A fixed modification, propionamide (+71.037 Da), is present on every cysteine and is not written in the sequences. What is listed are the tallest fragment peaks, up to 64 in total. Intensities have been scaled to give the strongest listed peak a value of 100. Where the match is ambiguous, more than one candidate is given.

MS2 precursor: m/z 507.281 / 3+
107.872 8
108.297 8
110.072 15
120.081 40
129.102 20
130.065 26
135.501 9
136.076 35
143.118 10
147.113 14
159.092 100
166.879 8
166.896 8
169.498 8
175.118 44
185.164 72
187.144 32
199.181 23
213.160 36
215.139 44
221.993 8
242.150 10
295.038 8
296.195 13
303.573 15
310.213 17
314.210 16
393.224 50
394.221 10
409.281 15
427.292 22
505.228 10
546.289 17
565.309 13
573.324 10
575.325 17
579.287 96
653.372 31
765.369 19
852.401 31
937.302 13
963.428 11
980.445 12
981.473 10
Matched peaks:
imm F 120.081
imm W 159.092
y1+ 175.118
a2+ 185.164
internal LT-CO 187.144
b2+ 213.160
internal LT 215.139
internal IQ 242.150
b3-H2O+ 296.195
b3+ 314.210
y3+ 393.224
b4-H2O+ 409.281
b4+ 427.292
y5+ 579.287
y6+ 765.369
y7+ 852.401
y8-NH3+ 963.428
y8+ 980.445
Plausible peptides:
- VLTLIQSWADAFR [0.99]
PTMs: none | Elemental formula: C71H110N18O19 | Calculated monoisotopic mass: 1518.8195 Da | Intensity explained: 64% | Bonds covered: 9 of 12 | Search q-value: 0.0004 | Order taken from the database: V1-L2, A9-D10, A11-F12

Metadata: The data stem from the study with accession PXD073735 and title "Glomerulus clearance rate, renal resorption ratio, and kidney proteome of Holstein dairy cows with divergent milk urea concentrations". Sample organism: Bos taurus. Conditions of this sample: strain: German Holstein; material: kidney cortex and medulla; medium: total mixed ration, 15% crude protein. Enzyme used for proteolysis: trypsin. The instrument used was Q Exactive HF.